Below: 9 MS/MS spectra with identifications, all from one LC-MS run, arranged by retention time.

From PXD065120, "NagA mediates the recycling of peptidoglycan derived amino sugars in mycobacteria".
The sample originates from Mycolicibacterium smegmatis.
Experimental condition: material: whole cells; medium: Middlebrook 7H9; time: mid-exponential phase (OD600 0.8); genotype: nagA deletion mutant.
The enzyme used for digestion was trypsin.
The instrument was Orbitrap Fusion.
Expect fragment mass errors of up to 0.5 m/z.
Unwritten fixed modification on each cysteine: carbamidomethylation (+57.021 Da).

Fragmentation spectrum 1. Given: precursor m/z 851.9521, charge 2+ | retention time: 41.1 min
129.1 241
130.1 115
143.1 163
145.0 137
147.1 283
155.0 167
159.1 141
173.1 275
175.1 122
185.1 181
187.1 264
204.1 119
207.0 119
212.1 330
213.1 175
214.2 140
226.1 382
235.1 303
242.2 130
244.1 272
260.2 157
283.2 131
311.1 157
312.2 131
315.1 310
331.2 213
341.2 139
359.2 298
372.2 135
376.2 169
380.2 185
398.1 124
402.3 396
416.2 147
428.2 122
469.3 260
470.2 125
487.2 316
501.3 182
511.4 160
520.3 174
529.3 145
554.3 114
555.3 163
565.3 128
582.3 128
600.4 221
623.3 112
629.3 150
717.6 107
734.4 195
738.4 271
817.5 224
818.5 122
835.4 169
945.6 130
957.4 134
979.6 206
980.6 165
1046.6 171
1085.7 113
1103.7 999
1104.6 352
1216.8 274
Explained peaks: 147.1 y1 +K; 260.2 y2 +I; 331.2 y3 +A; 402.3 y4 +A; 501.3 y5 +V; 817.5 y8 +STQ; 945.6 y9 +Q; 1046.6 y10 +T; 1103.7 y11 +G; 1216.8 y12 +I; 173.1 b2 +AT; 244.1 b3 +A; 359.2 b4 +D; 487.2 b5 +Q; 600.4 b6 +I; 129.1 y1-18; 242.2 y2-18; 155.0 b2-18; 226.1 b3-18; 341.2 b4-18; 469.3 b5-18; 582.3 b6-18; 145.0 a2; 629.3 y6 or a7; 818.5 y8 isotope; 1104.6 y11 isotope
Peptide: ATADQIGTQSTQVAAIK (0.99)
Molecular formula: C71H123N21O27; Matched intensity: 51%; Bond coverage: 13 of 16; Source protein: Homoserine O-acetyltransferase (metXA, A0QSZ0); Protein's organism: Mycolicibacterium smegmatis

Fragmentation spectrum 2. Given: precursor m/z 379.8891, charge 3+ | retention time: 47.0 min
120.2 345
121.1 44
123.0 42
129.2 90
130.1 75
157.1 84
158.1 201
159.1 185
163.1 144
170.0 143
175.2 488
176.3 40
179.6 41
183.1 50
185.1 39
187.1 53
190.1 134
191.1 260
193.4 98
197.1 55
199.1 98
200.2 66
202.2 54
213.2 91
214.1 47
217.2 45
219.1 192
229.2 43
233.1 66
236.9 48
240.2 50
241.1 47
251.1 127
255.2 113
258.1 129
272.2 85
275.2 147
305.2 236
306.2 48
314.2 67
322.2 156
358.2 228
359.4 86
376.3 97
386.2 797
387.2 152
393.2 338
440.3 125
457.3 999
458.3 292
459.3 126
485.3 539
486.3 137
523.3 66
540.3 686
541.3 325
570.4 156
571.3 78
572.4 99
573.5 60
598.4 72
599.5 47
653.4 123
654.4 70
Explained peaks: 175.2 y1 +R; 322.2 y2 +F; 393.2 y3 +A; 540.3 y4 +F; 653.4 y5 +L; 258.1 b2 +RT; 386.2 b3 +Q; 485.3 b4 +V; 598.4 b5 +L; 157.1 y1-18; 158.1 y1-17; 305.2 y2-17; 523.3 y4-17; 240.2 b2-18; 129.2 a1; 358.2 a3; 120.2 immonium F; 387.2 b3 isotope; 486.3 b4 isotope; 541.3 y4 isotope; 654.4 y5 isotope
Peptide: RTQVLFAFR (0.99)
Molecular formula: C53H84N16O12; Matched intensity: 52%; Bond coverage: 7 of 8; Source protein: methylmalonate-semialdehyde dehydrogenase (CoA acylating) (MSMEI_2387, I7FBH2); Protein's organism: Mycolicibacterium smegmatis

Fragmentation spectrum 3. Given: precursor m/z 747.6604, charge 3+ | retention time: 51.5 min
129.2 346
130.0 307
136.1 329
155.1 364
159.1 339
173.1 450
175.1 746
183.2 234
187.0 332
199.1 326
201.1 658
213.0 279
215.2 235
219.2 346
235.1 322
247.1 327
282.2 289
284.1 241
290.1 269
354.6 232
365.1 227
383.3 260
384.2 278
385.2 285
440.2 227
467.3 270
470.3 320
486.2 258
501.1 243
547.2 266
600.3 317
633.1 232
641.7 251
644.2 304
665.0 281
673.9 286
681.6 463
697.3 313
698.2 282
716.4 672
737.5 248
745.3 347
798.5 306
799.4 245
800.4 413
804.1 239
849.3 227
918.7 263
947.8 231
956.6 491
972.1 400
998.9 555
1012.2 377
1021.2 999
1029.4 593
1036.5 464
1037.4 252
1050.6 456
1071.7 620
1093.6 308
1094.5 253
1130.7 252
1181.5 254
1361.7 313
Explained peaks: 175.1 y1 +R; 282.2 y4(2+) +MTR; 716.4 y10(2+); 956.6 y14(2+); 1021.2 y15(2+) +E; 1071.7 y16(2+) +T; 201.1 b2 +VT; 183.2 b2-18; 173.1 a2; 136.1 immonium Y; 159.1 immonium W
Peptide: VTESTYEWHDEDWMTRR (0.90)
Molecular formula: C97H137N27O33S; Matched intensity: 26%; Bond coverage: 6 of 16; Source protein: 1,4-alpha-glucan branching enzyme GlgB (glgB, A0R1Y4); Protein's organism: Mycolicibacterium smegmatis

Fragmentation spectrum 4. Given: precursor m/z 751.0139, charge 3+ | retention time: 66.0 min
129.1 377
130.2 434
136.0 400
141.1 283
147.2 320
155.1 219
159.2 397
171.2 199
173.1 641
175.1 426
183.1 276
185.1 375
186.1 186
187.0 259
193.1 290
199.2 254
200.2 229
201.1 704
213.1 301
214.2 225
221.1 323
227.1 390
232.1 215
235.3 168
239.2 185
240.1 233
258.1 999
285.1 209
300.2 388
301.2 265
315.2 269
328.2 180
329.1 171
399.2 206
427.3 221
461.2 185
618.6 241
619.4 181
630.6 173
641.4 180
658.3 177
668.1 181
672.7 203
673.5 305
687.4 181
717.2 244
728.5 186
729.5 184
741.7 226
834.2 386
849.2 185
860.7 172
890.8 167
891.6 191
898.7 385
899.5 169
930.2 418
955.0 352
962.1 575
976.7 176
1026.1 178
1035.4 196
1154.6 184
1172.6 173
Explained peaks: 175.1 y1 +R; 849.2 y15(2+); 962.1 y17(2+) +PE; 1026.1 y19(2+) +GA; 201.1 b2 +AE; 258.1 b3 +G; 930.2 b18(2+); 687.4 y7-18; 183.1 b2-18; 240.1 b3-18; 173.1 a2; 618.6 y6 or y11(2+)
Peptide: AEGAPETVIFHCFSSGPAM[+15.9949]AR (0.90)
Molecular formula: C97H147N27O31S2; Matched intensity: 28%; Bond coverage: 6 of 20; Source protein: TatD-related deoxyribonuclease (tatD, I7G7N5); Protein's organism: Mycolicibacterium smegmatis

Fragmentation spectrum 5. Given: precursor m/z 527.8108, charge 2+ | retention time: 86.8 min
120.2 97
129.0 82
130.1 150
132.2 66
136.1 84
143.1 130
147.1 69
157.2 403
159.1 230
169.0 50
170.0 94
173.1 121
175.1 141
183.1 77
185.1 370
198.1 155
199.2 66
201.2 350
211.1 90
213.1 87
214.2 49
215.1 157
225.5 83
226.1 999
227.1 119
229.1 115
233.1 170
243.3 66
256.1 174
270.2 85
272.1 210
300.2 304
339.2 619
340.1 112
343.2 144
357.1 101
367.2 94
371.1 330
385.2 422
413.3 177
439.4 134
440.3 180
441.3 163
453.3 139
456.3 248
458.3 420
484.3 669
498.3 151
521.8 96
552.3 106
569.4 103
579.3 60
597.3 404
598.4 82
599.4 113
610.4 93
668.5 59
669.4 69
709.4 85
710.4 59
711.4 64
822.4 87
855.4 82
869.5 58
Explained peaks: 233.1 y2 +LT; 458.3 y4 +PQ; 185.1 b2 +LA; 256.1 b3 +A; 385.2 b4 +E; 484.3 b5 +V; 597.3 b6 +I; 822.4 b8 +PQ; 215.1 y2-18; 343.2 y3-18; 367.2 b4-18; 579.3 b6-18; 157.2 a2; 357.1 a4; 456.3 a5; 569.4 a6; 598.4 b6 isotope
Peptide: LAAEVIPQLT (0.99)
Molecular formula: C48H83N11O15; Matched intensity: 37%; Bond coverage: 6 of 9

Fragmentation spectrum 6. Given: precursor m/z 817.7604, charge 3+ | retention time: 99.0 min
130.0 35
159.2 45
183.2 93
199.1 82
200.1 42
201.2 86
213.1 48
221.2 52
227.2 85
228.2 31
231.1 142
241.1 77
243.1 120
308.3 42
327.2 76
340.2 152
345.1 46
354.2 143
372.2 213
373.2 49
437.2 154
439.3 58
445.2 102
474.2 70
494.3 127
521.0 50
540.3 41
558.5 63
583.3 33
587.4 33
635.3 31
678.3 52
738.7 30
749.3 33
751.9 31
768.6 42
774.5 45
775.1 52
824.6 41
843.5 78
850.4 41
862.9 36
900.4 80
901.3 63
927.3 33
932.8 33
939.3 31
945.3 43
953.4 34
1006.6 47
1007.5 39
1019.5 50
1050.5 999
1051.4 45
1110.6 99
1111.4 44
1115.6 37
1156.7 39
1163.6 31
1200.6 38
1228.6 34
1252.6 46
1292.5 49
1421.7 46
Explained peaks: 437.2 y3 +VYR; 494.3 y4 +G; 843.5 y7 +YAD; 900.4 y8 +G; 1110.6 y10 +PI; 372.2 b6(2+); 945.3 b8 +TT; 1115.6 b10 +LG; 1228.6 b11 +L; 1111.4 y10 isotope
Peptide: WVADRDTTLGLLPIGYADGVYR (0.90)
Molecular formula: C112H171N29O33; Matched intensity: 19%; Bond coverage: 9 of 21; Source protein: Alanine racemase (alr, A0QSR6); Protein's organism: Mycolicibacterium smegmatis

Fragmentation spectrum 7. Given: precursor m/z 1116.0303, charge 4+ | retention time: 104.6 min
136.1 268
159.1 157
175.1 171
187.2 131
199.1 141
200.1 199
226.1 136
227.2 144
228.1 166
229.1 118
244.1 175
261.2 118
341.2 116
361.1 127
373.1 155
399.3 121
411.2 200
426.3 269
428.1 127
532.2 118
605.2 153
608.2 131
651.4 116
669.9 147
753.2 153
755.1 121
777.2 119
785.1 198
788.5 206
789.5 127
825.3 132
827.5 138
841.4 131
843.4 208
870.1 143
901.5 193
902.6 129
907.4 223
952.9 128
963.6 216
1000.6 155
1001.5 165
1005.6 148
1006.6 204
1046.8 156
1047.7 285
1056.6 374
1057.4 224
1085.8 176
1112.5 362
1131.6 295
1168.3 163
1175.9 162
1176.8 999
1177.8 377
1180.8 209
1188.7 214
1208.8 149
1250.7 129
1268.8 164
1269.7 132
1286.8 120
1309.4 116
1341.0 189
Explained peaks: 175.1 y1 +R; 651.4 y5; 788.5 y6 +H; 901.5 y7 +L; 1000.6 y8 +V; 1208.8 y10 +HA; 244.1 b2 +EN; 373.1 b3 +E; 1268.8 b23(2+); 226.1 b2-18; 227.2 b2-17; 426.3 b4-18; 907.4 b7-17 or y16(2+); 136.1 immonium Y; 159.1 immonium W; 789.5 y6 isotope; 902.6 y7 isotope
Peptide: ENEAYWMGPRPDEHGPEDPGGVDLYVGGVEHAVLHLLYSR (0.90)
Molecular formula: C199H290N54O62S; Matched intensity: 25%; Bond coverage: 9 of 39; Source protein: Leucine--tRNA ligase (leuS, A0R7H5); Protein's organism: Mycolicibacterium smegmatis

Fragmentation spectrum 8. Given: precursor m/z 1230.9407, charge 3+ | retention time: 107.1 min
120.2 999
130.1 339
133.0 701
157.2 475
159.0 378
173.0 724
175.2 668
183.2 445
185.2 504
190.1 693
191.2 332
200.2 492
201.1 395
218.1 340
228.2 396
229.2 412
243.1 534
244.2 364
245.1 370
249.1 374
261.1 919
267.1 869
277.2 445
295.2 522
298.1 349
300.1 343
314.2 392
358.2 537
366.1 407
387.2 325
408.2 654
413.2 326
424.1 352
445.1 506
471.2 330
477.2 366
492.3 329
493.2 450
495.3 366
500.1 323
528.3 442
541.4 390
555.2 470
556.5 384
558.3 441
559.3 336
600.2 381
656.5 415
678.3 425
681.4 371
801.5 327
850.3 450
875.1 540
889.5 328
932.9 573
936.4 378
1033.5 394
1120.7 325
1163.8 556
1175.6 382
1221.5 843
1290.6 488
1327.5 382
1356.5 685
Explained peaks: 133.0 y1 +N; 190.1 y2 +G; 261.1 y3 +A; 408.2 y4 +F; 555.2 y5 +F; 229.2 b2 +LD; 358.2 b3 +E; 471.2 b4 +L; 528.3 b5 +G; 1175.6 b12; 1290.6 b13 +D; 681.4 b14(2+) +A; 1163.8 b23(2+); 1327.5 b26(2+) +DPD; 243.1 y3-18
Peptide: LDELGIAHGGIVDAPYGSGLSFRDPDGIALEFFAGN (0.90)
Molecular formula: C167H248N42O53; Matched intensity: 26%; Bond coverage: 14 of 35

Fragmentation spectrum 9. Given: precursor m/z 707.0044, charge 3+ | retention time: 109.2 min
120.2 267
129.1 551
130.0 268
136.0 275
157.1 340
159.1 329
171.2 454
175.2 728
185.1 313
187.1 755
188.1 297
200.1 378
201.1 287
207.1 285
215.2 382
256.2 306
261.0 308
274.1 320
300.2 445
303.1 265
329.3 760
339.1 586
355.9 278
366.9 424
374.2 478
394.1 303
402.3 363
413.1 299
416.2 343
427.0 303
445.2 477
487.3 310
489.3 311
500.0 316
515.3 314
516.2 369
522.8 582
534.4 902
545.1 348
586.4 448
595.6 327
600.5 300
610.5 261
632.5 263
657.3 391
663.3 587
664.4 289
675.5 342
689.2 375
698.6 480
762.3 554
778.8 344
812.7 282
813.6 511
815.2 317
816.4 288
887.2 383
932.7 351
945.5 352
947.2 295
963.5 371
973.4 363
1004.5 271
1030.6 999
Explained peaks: 175.2 y1 +R; 329.3 y3 +PG; 515.3 y5 +GE; 586.4 y6 +A; 945.5 y9 +DML; 522.8 y10(2+) +V; 215.2 b2 +TL; 973.4 b18(2+); 187.1 a2; 120.2 immonium F; 159.1 immonium W
Peptide: TLPDFPSMWVDMLAGEPGR (0.90)
Molecular formula: C95H143N23O28S2; Matched intensity: 21%; Bond coverage: 7 of 18; Source protein: 3-phosphoshikimate 1-carboxyvinyltransferase (aroA, I7FZ07); Protein's organism: Mycolicibacterium smegmatis